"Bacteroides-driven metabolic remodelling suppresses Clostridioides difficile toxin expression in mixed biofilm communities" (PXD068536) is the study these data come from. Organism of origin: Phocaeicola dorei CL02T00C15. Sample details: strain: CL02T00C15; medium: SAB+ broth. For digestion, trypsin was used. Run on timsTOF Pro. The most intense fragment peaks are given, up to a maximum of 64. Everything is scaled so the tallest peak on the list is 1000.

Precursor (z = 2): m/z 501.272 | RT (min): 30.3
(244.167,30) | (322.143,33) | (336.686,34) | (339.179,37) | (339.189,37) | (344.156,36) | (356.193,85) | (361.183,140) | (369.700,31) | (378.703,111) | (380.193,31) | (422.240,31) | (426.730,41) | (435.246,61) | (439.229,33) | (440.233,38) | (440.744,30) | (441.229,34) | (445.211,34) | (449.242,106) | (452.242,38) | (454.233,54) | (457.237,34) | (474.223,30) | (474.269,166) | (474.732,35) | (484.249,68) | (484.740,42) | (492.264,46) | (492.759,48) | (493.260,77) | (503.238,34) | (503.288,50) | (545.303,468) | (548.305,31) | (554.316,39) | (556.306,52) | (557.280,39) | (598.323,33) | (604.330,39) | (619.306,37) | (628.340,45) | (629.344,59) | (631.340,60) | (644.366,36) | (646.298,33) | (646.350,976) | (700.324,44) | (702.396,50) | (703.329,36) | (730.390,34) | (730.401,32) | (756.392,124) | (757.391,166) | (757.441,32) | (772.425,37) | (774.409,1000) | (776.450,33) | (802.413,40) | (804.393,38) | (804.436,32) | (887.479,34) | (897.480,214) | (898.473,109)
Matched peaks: y3 = 361.183 | y4 = 474.269 | y5 = 545.303 | y6 = 646.350 | y7 = 774.409 | b3 = 356.193 | b4 = 457.237 | y3-NH3 = 344.156 | y6-H2O = 628.340 | y7-H2O = 756.392 | y7-H2O++ = 378.703 | y8-H2O++ = 435.246 | b4-H2O = 439.229 | precursor-H2O++ = 492.264 | precursor-NH3++ = 492.759
Peptide call: NLQTALGER, 0.99
Modified residues: none; Chemical formula: C41H72N14O15; Theoretical neutral mass: 1000.5302 Da; Explained intensity: 59%; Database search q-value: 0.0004; Observed mass: 1000.529 Da